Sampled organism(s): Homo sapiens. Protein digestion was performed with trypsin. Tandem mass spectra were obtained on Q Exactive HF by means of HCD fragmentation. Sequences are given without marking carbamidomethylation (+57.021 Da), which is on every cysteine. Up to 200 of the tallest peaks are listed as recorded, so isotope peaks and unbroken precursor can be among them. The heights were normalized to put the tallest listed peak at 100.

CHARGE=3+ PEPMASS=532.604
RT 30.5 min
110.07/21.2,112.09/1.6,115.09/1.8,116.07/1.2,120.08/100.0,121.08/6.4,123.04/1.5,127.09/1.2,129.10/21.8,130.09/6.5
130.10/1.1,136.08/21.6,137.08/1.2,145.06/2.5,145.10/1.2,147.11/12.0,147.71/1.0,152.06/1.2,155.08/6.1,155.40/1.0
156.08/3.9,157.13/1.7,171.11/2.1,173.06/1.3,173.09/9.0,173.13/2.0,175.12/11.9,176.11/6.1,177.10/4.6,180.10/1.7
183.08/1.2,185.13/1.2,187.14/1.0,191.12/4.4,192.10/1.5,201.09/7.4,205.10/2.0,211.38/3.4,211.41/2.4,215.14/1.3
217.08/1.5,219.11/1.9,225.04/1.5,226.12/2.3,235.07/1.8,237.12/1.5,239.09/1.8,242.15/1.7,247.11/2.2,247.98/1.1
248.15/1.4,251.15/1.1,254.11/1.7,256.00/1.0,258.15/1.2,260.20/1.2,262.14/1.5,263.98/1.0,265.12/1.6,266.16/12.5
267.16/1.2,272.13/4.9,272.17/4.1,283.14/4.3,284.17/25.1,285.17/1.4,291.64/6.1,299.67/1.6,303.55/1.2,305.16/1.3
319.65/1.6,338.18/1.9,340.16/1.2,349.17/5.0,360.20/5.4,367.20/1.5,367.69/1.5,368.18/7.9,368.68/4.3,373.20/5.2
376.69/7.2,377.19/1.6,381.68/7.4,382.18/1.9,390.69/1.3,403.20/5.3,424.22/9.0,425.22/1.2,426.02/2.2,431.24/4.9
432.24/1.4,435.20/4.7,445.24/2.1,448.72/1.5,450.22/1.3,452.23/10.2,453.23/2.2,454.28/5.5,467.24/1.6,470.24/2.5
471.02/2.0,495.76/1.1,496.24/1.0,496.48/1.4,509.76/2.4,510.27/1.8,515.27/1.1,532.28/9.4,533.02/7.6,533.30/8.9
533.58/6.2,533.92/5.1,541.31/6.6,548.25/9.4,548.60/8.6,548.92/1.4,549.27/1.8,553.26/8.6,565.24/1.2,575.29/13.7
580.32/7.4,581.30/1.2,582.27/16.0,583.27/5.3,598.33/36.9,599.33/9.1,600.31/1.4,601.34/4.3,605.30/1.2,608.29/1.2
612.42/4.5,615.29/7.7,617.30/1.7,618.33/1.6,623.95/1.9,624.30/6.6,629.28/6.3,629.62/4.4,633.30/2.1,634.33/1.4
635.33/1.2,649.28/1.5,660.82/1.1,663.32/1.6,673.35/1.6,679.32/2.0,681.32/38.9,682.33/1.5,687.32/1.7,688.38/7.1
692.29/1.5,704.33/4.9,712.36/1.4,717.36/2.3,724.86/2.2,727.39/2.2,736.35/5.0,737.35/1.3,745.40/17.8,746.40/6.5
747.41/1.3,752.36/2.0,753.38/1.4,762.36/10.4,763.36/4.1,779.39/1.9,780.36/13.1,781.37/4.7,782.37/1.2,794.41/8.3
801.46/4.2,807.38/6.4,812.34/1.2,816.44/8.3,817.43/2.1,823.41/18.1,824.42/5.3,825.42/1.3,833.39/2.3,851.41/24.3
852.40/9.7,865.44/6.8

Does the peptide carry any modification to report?
Negative.

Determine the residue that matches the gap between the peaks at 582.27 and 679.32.
A residue mass of 97.05, that of proline (P), matches the observed gap of 97.05.

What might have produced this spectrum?
FYRDPTAFGSGIHK
Reliability: 99%

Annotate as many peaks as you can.
147.11 (y1); 284.17 (y2); 454.28 (y4); 541.31 (y5); 598.33 (y6); 299.67 (y6++); 745.40 (y7); 373.20 (y7++); 816.44 (y8); 724.86 (y13++); 467.24 (b3); 582.27 (b4); 291.64 (b4++); 679.32 (b5); 340.16 (b5++); 780.36 (b6); 390.69 (b6++); 851.41 (b7); 129.10 (y1-H2O); 130.09 (y1-NH3); 266.16 (y2-H2O); 580.32 (y6-H2O); 581.30 (y6-NH3); 727.39 (y7-H2O); 634.33 (y12-H2O++); 565.24 (b4-NH3); 762.36 (b6-H2O); 381.68 (b6-H2O++); 833.39 (b7-H2O); 283.14 (a2); 823.41 (a7); 145.06 (internal-GS); 145.10 (internal-TA-CO); 155.08 (internal-TA-H2O); 171.11 (internal-GI); 173.09 (internal-TA); 177.10 (internal-FG-CO); 191.12 (internal-AF-CO); 205.10 (internal-FG); 219.11 (internal-AF); 251.15 (internal-IH); 258.15 (internal-SGI); 435.20 (internal-YRD); 470.24 (internal-RDPT); 110.07 (Imm-H); 112.09 (Imm-R-NH3); 120.08 (Imm-F); 136.08 (Imm-Y); 121.08 (Imm-F 13C); 137.08 (Imm-Y 13C); 285.17 (y2 13C); 382.18 (b6-H2O++ 13C); 583.27 (b4 13C); 599.33 (y6 13C); 746.40 (y7 13C); 747.41 (y7 13C2); 763.36 (b6-H2O 13C); 781.37 (b6 13C); 782.37 (b6 13C2); 824.42 (a7 13C); 825.42 (a7 13C2); 852.40 (b7 13C)

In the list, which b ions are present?
b3, b4, b5, b6 and b7.